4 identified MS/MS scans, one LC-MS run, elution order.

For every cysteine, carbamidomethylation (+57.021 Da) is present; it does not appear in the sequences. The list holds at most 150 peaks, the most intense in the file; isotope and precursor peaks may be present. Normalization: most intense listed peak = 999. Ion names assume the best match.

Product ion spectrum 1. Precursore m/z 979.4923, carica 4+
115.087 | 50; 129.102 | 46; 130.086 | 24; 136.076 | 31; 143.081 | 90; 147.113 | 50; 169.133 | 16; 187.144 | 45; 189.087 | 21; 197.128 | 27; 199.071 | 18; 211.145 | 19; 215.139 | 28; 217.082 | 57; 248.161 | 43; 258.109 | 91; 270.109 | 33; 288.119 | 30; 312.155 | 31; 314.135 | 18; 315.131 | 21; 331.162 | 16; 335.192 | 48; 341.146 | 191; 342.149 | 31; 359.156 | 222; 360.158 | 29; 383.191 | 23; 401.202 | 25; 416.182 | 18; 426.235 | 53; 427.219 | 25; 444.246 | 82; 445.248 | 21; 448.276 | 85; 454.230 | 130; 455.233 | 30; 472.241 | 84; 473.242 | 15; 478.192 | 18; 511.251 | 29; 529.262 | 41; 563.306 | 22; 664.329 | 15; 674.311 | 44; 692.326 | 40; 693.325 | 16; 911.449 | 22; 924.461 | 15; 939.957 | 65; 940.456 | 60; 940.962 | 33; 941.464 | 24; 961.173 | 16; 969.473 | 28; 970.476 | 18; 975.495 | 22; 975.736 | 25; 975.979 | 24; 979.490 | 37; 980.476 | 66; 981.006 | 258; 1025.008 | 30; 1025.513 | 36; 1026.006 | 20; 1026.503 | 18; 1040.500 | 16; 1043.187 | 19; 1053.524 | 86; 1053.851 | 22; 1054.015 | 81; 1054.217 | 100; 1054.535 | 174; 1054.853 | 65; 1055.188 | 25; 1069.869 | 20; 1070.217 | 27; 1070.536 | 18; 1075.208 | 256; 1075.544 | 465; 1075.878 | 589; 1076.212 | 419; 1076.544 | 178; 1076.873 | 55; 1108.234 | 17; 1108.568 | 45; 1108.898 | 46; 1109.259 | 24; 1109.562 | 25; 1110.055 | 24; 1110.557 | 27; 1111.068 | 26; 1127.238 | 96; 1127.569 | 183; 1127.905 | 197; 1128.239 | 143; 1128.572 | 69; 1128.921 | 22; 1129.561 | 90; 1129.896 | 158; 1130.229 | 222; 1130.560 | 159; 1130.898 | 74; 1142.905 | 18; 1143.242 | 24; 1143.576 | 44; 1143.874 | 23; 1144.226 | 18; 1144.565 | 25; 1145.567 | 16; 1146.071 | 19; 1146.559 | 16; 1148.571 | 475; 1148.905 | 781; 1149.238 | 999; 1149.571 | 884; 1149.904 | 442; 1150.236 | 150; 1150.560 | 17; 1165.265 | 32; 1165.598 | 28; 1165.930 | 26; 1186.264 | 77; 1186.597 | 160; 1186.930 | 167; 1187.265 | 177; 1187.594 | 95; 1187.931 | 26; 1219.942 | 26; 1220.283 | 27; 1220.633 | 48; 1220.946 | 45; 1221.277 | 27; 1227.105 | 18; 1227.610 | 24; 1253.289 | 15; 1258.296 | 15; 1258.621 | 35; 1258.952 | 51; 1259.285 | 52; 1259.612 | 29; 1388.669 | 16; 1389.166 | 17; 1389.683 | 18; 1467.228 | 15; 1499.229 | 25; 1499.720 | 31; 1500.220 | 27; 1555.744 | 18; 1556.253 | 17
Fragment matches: 147.113 [y1 +K] | 248.161 [y2 +T] | 335.192 [y3 +S] | 448.276 [y4 +L] | 563.306 [y5 +D] | 911.449 [y16²⁺] | 939.957 [y17²⁺ +G] | 1025.008 [y19²⁺ +GL] | 1053.524 [y20²⁺ +G] | 1227.105 [y23²⁺ +YAL] | 1075.208 [y30³⁺] | 1129.561 [y31³⁺ +Y] | 1186.264 [y33³⁺ +IG] | 1219.942 [y34³⁺ +T] | 1258.296 [y35³⁺ +D] | 143.081 [b2 +AA] | 258.109 [b3 +D] | 359.156 [b4 +T] | 472.241 [b5 +I] | 529.262 [b6 +G] | 692.326 [b7 +Y] | 1148.571 [b11] | 129.102 [y1-H2O] | 130.086 [y1-NH3] | 341.146 [b4-H2O] | 454.230 [b5-H2O] | 511.251 [b6-H2O] | 674.311 [b7-H2O] | 115.087 [a2] | 331.162 [a4] | 444.246 [a5] | 664.329 [a7] | 979.490 [precursor⁴⁺] | 169.133 [int. PV-CO] | 187.144 [int. TI-CO] | 189.087 [int. ST] | 197.128 [int. PV] | 199.071 [int. DT-H2O] | 215.139 [int. TI] | 217.082 [int. DT] | 270.109 [int. ADT-H2O] | 288.119 [int. ADT] | 360.158 [int. LMD] | 401.202 [int. ADTI] | 473.242 [int. LMDL] | 136.076 [imm Y] | 342.149 [b4-H2O+i] | 445.248 [a5+i] | 455.233 [b5-H2O+i] | 693.325 [b7+i] | 940.456 [y17²⁺+i] | 940.962 [y17²⁺+2i] | 941.464 [y17²⁺+3i] | 1025.513 [y19²⁺+i] | 1075.544 [y30³⁺+i] | 1075.878 [y30³⁺+2i] | 1076.212 [y30³⁺+3i] | 1129.896 [y31³⁺+i] | 1130.229 [y31³⁺+2i] | 1130.560 [y31³⁺+3i] | 1186.597 [y33³⁺+i] | 1186.930 [y33³⁺+2i] | 1187.265 [y33³⁺+3i] | 1220.283 [y34³⁺+i] | 1227.610 [y23²⁺+i] | 1258.621 [y35³⁺+i] | 1258.952 [y35³⁺+2i] | 1259.285 [y35³⁺+3i]
Plausible peptides:
#1 AADTIGYPVM[+15.9949]IRSAYALGGLGSGICPNRETLMDLSTK (0.99)

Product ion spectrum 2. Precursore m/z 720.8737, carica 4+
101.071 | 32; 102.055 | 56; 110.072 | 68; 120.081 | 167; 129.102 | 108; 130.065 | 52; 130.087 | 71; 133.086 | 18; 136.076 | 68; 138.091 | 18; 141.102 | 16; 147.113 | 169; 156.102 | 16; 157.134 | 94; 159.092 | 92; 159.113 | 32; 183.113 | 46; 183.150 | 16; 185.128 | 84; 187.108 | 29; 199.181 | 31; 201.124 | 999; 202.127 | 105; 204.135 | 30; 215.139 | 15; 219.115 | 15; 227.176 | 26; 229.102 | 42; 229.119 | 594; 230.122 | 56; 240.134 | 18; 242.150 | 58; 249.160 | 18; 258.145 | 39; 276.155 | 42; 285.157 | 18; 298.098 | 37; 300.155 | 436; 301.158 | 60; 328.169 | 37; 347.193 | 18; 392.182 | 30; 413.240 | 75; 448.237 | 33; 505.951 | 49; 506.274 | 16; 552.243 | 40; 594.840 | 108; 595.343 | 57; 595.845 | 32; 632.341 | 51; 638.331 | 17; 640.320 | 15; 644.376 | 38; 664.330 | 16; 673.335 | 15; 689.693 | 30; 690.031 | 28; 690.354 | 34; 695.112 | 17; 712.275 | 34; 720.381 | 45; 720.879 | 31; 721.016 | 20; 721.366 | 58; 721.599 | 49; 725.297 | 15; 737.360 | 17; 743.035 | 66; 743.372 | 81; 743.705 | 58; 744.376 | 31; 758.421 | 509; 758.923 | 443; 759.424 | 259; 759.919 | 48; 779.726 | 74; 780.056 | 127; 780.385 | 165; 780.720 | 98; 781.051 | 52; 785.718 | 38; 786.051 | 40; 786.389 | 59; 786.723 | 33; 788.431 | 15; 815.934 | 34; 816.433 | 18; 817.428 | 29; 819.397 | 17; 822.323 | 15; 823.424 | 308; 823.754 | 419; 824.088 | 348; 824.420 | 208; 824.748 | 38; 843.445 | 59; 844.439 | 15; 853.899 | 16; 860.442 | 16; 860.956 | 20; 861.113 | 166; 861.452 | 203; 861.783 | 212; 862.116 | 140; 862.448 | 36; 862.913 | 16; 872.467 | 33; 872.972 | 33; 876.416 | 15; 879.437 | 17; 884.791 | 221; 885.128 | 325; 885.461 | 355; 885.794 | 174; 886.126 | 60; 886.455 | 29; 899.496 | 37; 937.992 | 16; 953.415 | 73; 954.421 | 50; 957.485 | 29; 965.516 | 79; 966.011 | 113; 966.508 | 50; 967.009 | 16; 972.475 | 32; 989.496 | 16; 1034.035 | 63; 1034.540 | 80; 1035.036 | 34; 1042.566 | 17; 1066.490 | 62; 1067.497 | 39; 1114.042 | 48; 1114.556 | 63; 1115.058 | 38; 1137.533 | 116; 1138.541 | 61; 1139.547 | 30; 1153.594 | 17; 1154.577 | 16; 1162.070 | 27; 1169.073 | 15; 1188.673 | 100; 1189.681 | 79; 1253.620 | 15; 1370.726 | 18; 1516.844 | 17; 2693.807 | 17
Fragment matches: 147.113 [y1 +K] | 276.155 [y2 +E] | 347.193 [y3 +A] | 448.237 [y4 +T] | 1188.673 [y11] | 594.840 [y11²⁺] | 644.376 [y12²⁺ +V] | 758.421 [y14²⁺ +PM] | 505.951 [y14³⁺] | 815.934 [y15²⁺ +D] | 872.467 [y16²⁺ +L] | 965.516 [y18²⁺ +GE] | 1034.035 [y19²⁺ +H] | 689.693 [y19³⁺] | 1114.042 [y20²⁺ +C] | 743.035 [y20³⁺] | 785.718 [y21³⁺ +Q] | 823.424 [y22³⁺ +L] | 861.113 [y23³⁺ +I] | 884.791 [y24³⁺ +A] | 229.119 [b2 +DL] | 300.155 [b3 +A] | 413.240 [b4 +I] | 1137.533 [b10] | 129.102 [y1-H2O] | 130.087 [y1-NH3] | 258.145 [y2-H2O] | 130.065 [y2-NH3²⁺] | 1169.073 [y21-H2O²⁺] | 201.124 [a2] | 157.134 [int. LA-CO] | 185.128 [int. LA] | 199.181 [int. IL-CO] | 215.139 [int. LT] | 227.176 [int. IL] | 229.102 [int. PM] | 242.150 [int. LQ] | 298.098 [int. CH] | 328.169 [int. PMV] | 101.071 [imm Q] | 102.055 [imm E] | 110.072 [imm H] | 120.081 [imm F] | 202.127 [a2+i] | 230.122 [b2+i] | 301.158 [b3+i] | 595.343 [y11²⁺+i] | 595.845 [y11²⁺+2i] | 690.031 [y19³⁺+i] | 743.372 [y20³⁺+i] | 743.705 [y20³⁺+2i] | 758.923 [y14²⁺+i] | 759.424 [y14²⁺+2i] | 759.919 [y14²⁺+3i] | 786.051 [y21³⁺+i] | 786.389 [y21³⁺+2i] | 786.723 [y21³⁺+3i] | 816.433 [y15²⁺+i] | 823.754 [y22³⁺+i] | 824.088 [y22³⁺+2i] | 824.420 [y22³⁺+3i] | 861.452 [y23³⁺+i] | 861.783 [y23³⁺+2i] | 862.116 [y23³⁺+3i] | 872.972 [y16²⁺+i] | 885.128 [y24³⁺+i] | 885.461 [y24³⁺+2i] | 885.794 [y24³⁺+3i] | 966.011 [y18²⁺+i] | 966.508 [y18²⁺+2i] | 967.009 [y18²⁺+3i] | 1034.540 [y19²⁺+i] | 1035.036 [y19²⁺+2i] | 1138.541 [b10+i] | 1139.547 [b10+2i] | 1189.681 [y11+i]
Plausible peptides:
#1 DLAILQCHGELDPMVPVRFGALTAEK (0.99)

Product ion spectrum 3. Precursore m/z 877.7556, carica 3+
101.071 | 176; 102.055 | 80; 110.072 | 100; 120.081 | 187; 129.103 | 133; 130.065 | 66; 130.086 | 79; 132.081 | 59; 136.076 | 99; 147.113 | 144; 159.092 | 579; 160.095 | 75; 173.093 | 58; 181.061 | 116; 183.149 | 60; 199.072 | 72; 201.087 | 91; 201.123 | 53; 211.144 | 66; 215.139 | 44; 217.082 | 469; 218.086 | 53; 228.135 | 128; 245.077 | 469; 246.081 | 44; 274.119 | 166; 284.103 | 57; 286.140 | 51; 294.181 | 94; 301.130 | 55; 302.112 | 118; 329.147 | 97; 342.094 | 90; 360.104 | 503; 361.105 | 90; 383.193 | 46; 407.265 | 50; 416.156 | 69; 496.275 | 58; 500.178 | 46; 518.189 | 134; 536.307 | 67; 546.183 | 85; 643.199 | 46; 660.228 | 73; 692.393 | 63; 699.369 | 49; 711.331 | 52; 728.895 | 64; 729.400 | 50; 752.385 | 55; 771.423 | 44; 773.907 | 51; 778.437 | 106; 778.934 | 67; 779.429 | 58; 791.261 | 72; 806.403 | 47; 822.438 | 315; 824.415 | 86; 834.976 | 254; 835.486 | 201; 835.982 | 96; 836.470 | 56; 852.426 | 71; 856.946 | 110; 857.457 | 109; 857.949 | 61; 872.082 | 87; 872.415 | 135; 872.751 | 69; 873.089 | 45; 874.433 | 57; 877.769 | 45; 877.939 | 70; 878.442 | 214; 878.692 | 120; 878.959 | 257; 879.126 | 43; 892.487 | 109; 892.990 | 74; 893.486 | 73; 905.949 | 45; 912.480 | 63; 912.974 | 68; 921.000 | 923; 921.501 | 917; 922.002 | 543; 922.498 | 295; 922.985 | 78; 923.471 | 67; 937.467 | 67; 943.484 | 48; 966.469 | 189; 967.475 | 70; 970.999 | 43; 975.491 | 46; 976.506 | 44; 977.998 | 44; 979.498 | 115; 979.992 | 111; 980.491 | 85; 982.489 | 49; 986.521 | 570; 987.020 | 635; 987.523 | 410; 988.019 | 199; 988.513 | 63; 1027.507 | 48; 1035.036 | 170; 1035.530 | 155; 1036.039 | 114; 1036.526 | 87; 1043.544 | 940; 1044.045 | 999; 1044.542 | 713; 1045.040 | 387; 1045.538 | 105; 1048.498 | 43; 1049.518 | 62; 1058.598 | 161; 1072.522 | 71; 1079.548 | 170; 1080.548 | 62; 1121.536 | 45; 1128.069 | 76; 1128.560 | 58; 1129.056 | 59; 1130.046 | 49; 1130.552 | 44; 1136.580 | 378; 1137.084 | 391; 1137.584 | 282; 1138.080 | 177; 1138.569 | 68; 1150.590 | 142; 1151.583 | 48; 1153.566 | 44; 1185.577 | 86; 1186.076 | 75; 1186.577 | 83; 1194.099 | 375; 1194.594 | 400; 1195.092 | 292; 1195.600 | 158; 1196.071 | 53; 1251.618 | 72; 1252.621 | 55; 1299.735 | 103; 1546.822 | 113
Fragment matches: 147.113 [y1 +K] | 728.895 [y11²⁺] | 778.437 [y12²⁺ +V] | 834.976 [y13²⁺ +I] | 892.487 [y14²⁺ +D] | 921.000 [y15²⁺ +G] | 986.521 [y16²⁺ +M] | 1043.544 [y17²⁺ +N] | 1136.580 [y18²⁺ +W] | 1194.099 [y19²⁺ +D] | 245.077 [b2 +DE] | 360.104 [b3 +D] | 546.183 [b4 +W] | 660.228 [b5 +N] | 791.261 [b6 +M] | 129.103 [y1-H2O] | 130.086 [y1-NH3] | 912.480 [y15-NH3²⁺] | 977.998 [y16-NH3²⁺] | 1035.036 [y17-NH3²⁺] | 1128.069 [y18-NH3²⁺] | 1185.577 [y19-NH3²⁺] | 342.094 [b3-H2O] | 643.199 [b5-NH3] | 217.082 [a2] | 518.189 [a4] | 872.082 [precursor-NH3³⁺] | 215.139 [int. TL] | 274.119 [int. DW-CO] | 286.140 [int. GDI] | 301.130 [int. WN] | 302.112 [int. DW] | 416.156 [int. DWN] | 102.055 [imm E] | 136.076 [imm Y] | 159.092 [imm W] | 160.095 [imm W+i] | 218.086 [a2+i] | 246.081 [b2+i] | 361.105 [b3+i] | 729.400 [y11²⁺+i] | 778.934 [y12²⁺+i] | 779.429 [y12²⁺+2i] | 872.415 [precursor-NH3³⁺+i] | 872.751 [precursor-NH3³⁺+2i] | 873.089 [precursor-NH3³⁺+3i] | 892.990 [y14²⁺+i] | 893.486 [y14²⁺+2i] | 912.974 [y15-NH3²⁺+i] | 921.501 [y15²⁺+i] | 922.002 [y15²⁺+2i] | 922.498 [y15²⁺+3i] | 987.020 [y16²⁺+i] | 987.523 [y16²⁺+2i] | 988.019 [y16²⁺+3i] | 1035.530 [y17-NH3²⁺+i] | 1036.039 [y17-NH3²⁺+2i] | 1044.045 [y17²⁺+i] | 1044.542 [y17²⁺+2i] | 1045.040 [y17²⁺+3i] | 1137.084 [y18²⁺+i] | 1137.584 [y18²⁺+2i] | 1138.080 [y18²⁺+3i] | 1186.076 [y19-NH3²⁺+i] | 1186.577 [y19-NH3²⁺+2i] | 1194.594 [y19²⁺+i] | 1195.092 [y19²⁺+2i] | 1195.600 [y19²⁺+3i]
Plausible peptides:
#1 DEDWNMGDIVYTLTNRRYLEK (0.99)

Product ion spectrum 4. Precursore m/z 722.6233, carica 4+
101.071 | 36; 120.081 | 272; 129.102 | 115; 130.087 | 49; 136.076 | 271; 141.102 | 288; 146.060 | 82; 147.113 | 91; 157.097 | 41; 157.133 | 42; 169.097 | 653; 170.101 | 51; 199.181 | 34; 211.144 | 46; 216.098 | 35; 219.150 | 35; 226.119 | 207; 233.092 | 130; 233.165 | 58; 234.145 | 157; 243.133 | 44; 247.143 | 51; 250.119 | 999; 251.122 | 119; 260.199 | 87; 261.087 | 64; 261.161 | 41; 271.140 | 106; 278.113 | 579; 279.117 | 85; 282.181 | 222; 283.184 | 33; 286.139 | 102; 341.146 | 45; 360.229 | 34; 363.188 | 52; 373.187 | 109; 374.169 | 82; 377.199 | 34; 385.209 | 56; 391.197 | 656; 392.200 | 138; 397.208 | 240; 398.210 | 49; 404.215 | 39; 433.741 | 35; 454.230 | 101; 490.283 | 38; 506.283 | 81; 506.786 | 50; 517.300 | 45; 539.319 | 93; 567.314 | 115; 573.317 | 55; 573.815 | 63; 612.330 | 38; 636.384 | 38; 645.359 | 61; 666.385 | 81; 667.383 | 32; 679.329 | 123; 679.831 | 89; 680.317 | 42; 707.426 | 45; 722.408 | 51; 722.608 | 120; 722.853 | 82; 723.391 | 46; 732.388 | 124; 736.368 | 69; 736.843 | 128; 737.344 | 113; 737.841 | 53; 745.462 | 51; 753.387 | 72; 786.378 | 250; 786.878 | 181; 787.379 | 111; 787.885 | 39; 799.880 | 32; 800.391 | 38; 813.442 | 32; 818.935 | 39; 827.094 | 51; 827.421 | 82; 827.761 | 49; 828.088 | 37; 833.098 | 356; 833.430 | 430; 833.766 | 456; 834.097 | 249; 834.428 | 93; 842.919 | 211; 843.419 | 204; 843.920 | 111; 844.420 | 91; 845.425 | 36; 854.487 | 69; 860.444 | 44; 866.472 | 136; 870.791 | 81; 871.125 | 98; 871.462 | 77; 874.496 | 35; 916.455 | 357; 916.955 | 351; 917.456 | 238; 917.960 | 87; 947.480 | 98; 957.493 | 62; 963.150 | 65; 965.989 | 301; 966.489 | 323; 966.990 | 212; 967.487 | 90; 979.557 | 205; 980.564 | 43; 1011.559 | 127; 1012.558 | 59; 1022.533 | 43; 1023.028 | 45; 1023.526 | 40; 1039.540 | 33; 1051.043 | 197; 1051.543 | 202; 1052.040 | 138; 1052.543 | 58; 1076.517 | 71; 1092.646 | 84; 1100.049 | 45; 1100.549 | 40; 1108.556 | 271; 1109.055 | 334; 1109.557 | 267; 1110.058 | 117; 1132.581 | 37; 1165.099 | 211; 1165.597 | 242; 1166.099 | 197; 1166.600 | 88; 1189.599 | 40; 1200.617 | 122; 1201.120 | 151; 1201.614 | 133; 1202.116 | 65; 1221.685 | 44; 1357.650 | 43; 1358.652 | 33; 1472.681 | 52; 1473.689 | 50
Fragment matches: 147.113 [y1 +K] | 234.145 [y2 +S] | 363.188 [y3 +E] | 745.462 [y6 +RLL] | 874.496 [y7 +E] | 1011.559 [y8 +H] | 506.283 [y8²⁺] | 1357.650 [y11 +CAD] | 679.329 [y11²⁺] | 1472.681 [y12 +D] | 736.843 [y12²⁺] | 786.378 [y13²⁺ +V] | 842.919 [y14²⁺ +L] | 916.455 [y15²⁺ +F] | 965.989 [y16²⁺ +V] | 1022.533 [y17²⁺ +I] | 1051.043 [y18²⁺ +G] | 1108.556 [y19²⁺ +N[+0.9840]] | 1165.099 [y20²⁺ +I] | 1200.617 [y21²⁺ +A] | 833.098 [y22³⁺ +P] | 870.791 [y23³⁺ +L] | 278.113 [b2 +NY] | 391.197 [b3 +L] | 129.102 [y1-H2O] | 130.087 [y1-NH3] | 1100.049 [y19-NH3²⁺] | 261.087 [b2-NH3] | 373.187 [b3-H2O] | 374.169 [b3-NH3] | 1039.540 [b10-NH3] | 250.119 [a2] | 141.102 [int. PA-CO] | 169.097 [int. PA] | 211.144 [int. LP] | 219.150 [int. VF-CO] | 233.165 [int. FL-CO] | 243.133 [int. LE] | 247.143 [int. VF] | 261.161 [int. FL] | 282.181 [int. LPA] | 286.139 [int. IN[+0.9840]G] | 360.229 [int. IVF] | 385.209 [int. N[+0.9840]GIV] | 397.208 [int. PAIN[+0.9840]] | 454.230 [int. PAIN[+0.9840]G] | 567.314 [int. PAIN[+0.9840]GI] | 120.081 [imm F] | 136.076 [imm Y] | 170.101 [int. PA+i] | 251.122 [a2+i] | 279.117 [b2+i] | 283.184 [int. LPA+i] | 392.200 [b3+i] | 398.210 [int. PAIN[+0.9840]+i] | 506.786 [y8²⁺+i] | 679.831 [y11²⁺+i] | 737.344 [y12²⁺+i] | 737.841 [y12²⁺+2i] | 786.878 [y13²⁺+i] | 787.379 [y13²⁺+2i] | 787.885 [y13²⁺+3i] | 833.430 [y22³⁺+i] | 833.766 [y22³⁺+2i] | 834.097 [y22³⁺+3i] | 843.419 [y14²⁺+i] | 843.920 [y14²⁺+2i] | 844.420 [y14²⁺+3i] | 871.125 [y23³⁺+i] | 871.462 [y23³⁺+2i] | 916.955 [y15²⁺+i] | 917.456 [y15²⁺+2i] | 917.960 [y15²⁺+3i] | 966.489 [y16²⁺+i] | 966.990 [y16²⁺+2i] | 967.487 [y16²⁺+3i] | 1012.558 [y8+i] | 1023.028 [y17²⁺+i] | 1023.526 [y17²⁺+2i] | 1051.543 [y18²⁺+i] | 1052.040 [y18²⁺+2i] | 1052.543 [y18²⁺+3i] | 1100.549 [y19-NH3²⁺+i] | 1109.055 [y19²⁺+i] | 1109.557 [y19²⁺+2i] | 1110.058 [y19²⁺+3i] | 1165.597 [y20²⁺+i] | 1166.099 [y20²⁺+2i] | 1166.600 [y20²⁺+3i] | 1201.120 [y21²⁺+i] | 1201.614 [y21²⁺+2i] | 1202.116 [y21²⁺+3i] | 1358.652 [y11+i] | 1473.689 [y12+i]
Plausible peptides:
#1 NYLPAIN[+0.9840]GIVFLVDCADHERLLESK (0.99)

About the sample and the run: Sample from Homo sapiens. Recorded for this sample: method: Q Exactive, LC-MS/MS. Protein cleavage by trypsin. MS/MS fragmentation: HCD.